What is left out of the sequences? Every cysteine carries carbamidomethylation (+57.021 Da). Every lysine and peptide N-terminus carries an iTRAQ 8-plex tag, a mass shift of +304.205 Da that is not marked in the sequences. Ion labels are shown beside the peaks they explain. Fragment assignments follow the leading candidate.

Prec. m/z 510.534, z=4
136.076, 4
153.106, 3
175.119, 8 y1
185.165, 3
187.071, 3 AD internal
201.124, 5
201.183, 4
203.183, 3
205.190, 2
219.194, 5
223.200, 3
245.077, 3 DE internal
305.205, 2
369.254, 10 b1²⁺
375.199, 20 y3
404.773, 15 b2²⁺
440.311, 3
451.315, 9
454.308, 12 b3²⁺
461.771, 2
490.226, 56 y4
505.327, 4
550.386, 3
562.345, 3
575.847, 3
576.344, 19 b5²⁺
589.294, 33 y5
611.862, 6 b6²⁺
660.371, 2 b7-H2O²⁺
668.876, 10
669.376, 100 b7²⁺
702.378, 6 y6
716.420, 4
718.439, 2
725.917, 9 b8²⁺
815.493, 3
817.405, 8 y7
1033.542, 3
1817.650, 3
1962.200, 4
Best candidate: KAVDEADLVDAER
Reliability: very high, 99%
Chemical formula: C73[13C]14H147N23[15N]2O30 | Backbone bonds with an ion: 10 of 12

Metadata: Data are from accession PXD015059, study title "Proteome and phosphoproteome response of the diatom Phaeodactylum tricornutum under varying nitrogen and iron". The specimen is from Phaeodactylum tricornutum. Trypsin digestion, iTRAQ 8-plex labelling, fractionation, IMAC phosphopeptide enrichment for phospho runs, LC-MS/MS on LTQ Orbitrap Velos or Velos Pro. Sample details: material: cells; fraction: fraction 2. Which instrument? LTQ Orbitrap Velos.